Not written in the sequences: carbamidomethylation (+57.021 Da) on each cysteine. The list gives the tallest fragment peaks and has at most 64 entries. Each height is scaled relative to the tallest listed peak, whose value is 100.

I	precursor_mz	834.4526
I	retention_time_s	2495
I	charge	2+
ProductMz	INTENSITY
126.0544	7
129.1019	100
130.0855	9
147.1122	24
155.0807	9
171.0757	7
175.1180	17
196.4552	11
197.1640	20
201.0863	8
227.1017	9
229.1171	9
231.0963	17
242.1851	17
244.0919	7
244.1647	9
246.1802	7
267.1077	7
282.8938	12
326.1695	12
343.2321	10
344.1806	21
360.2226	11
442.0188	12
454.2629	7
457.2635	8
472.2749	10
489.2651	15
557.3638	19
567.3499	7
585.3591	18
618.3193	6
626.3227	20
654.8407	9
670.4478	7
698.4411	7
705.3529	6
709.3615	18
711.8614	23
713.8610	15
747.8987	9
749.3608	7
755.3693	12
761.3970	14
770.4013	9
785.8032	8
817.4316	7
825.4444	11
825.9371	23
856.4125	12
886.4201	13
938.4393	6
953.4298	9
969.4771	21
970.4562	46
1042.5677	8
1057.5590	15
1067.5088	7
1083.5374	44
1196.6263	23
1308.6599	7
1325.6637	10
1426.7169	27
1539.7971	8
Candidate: KLTEIINTEHENVK (confidence 99%)
Chemical formula: C72H122N20O25; Calculated monoisotopic mass: 1666.8890 Da; Bond coverage: 13 of 13; Source protein: Glycerol-3-phosphate dehydrogenase [NAD(+)] (LOC115577296, A0A671WUQ5); Protein positions: 122-135; Protein's organism: Sparus aurata; Observed mass: 1666.891 Da; Order not shown by the fragments: none
Assignments: 147.1122 is y1; 246.1802 is y2; 360.2226 is y3; 489.2651 is y4; 626.3227 is y5; 755.3693 is y6; 856.4125 is y7; 970.4562 is y8; 1083.5374 is y9; 1196.6263 is y10; 1325.6637 is y11; 1426.7169 is y12; 713.8610 is y12++; 1539.7971 is y13; 770.4013 is y13++; 242.1851 is b2; 343.2321 is b3; 472.2749 is b4; 585.3591 is b5; 698.4411 is b6; 1042.5677 is b9; 654.8407 is b11++; 711.8614 is b12++; 761.3970 is b13++; 129.1019 is y1-H2O; 130.0855 is y1-NH3; 953.4298 is y8-NH3; 705.3529 is y12-NH3++; 454.2629 is b4-H2O; 567.3499 is b5-H2O; 557.3638 is a5; 670.4478 is a6; 825.4444 is prec-H2O++; 825.9371 is prec-NH3++; 231.0963 is int(TE); 244.0919 is int(EN); 267.1077 is int(EH); 326.1695 is int(LTE-H2O); 344.1806 is int(LTE); 457.2635 is int(LTEI)

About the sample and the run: In terms of species, the sample is from Sparus aurata. The sample: material: skin mucus; treatment: hypoxia. Digestion enzyme: trypsin. The instrument in this experiment was Q Exactive.